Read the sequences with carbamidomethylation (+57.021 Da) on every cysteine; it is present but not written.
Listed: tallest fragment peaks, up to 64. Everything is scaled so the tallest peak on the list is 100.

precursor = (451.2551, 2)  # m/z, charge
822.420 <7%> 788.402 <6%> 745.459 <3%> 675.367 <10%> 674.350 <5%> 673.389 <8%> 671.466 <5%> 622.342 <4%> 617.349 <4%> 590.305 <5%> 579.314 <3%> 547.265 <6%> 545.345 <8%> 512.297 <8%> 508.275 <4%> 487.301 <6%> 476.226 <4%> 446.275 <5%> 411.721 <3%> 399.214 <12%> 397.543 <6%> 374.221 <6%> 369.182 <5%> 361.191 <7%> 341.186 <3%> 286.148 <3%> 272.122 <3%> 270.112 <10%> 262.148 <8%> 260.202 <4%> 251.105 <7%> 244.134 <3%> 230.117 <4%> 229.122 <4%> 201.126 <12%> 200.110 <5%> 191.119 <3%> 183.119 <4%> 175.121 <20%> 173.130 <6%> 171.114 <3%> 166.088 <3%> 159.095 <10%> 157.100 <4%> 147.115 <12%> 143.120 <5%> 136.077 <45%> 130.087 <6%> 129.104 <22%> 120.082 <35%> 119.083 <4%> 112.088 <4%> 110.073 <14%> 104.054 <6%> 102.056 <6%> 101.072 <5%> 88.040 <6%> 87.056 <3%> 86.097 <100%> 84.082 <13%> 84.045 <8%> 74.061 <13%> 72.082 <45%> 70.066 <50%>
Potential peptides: {"IDWLAQR": 0.70, "something unlisted": 0.30}
Assignments:
822.420 <7%>[unassigned] 788.402 <6%>[unassigned] 745.459 <3%>[unassigned] 675.367 <10%>[unassigned] 674.350 <5%>[unassigned] 673.389 <8%>[y5] 671.466 <5%>[unassigned] 622.342 <4%>[unassigned] 617.349 <4%>[unassigned] 590.305 <5%>[unassigned] 579.314 <3%>[unassigned] 547.265 <6%>[unassigned] 545.345 <8%>[unassigned] 512.297 <8%>[unassigned] 508.275 <4%>[unassigned] 487.301 <6%>[y4] 476.226 <4%>[unassigned] 446.275 <5%>[unassigned] 411.721 <3%>[unassigned] 399.214 <12%>[unassigned] 397.543 <6%>[unassigned] 374.221 <6%>[y3] 369.182 <5%>[unassigned] 361.191 <7%>[unassigned] 341.186 <3%>[unassigned] 286.148 <3%>[unassigned] 272.122 <3%>[unassigned] 270.112 <10%>[unassigned] 262.148 <8%>[unassigned] 260.202 <4%>[unassigned] 251.105 <7%>[unassigned] 244.134 <3%>[unassigned] 230.117 <4%>[unassigned] 229.122 <4%>[b2] 201.126 <12%>[a2] 200.110 <5%>[unassigned] 191.119 <3%>[unassigned] 183.119 <4%>[unassigned] 175.121 <20%>[y1] 173.130 <6%>[unassigned] 171.114 <3%>[unassigned] 166.088 <3%>[unassigned] 159.095 <10%>[W immonium] 157.100 <4%>[unassigned] 147.115 <12%>[unassigned] 143.120 <5%>[unassigned] 136.077 <45%>[unassigned] 130.087 <6%>[unassigned] 129.104 <22%>[unassigned] 120.082 <35%>[unassigned] 119.083 <4%>[unassigned] 112.088 <4%>[R-NH3 immonium] 110.073 <14%>[unassigned] 104.054 <6%>[unassigned] 102.056 <6%>[unassigned] 101.072 <5%>[Q immonium] 88.040 <6%>[D immonium] 87.056 <3%>[unassigned] 86.097 <100%>[L/I immonium] 84.082 <13%>[unassigned] 84.045 <8%>[Q-NH3 immonium] 74.061 <13%>[unassigned] 72.082 <45%>[unassigned] 70.066 <50%>[unassigned]

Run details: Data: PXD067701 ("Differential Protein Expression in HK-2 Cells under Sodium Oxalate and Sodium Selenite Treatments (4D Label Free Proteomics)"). Sample organism: Homo sapiens. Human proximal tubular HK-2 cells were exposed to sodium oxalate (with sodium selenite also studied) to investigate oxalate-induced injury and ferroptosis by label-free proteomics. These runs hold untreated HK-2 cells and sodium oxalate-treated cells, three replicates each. Recorded for this sample: strain: HK-2; material: cells. The peptides result from digestion with trypsin. Fragmentation was carried out by HCD, with Q Exactive as the instrument.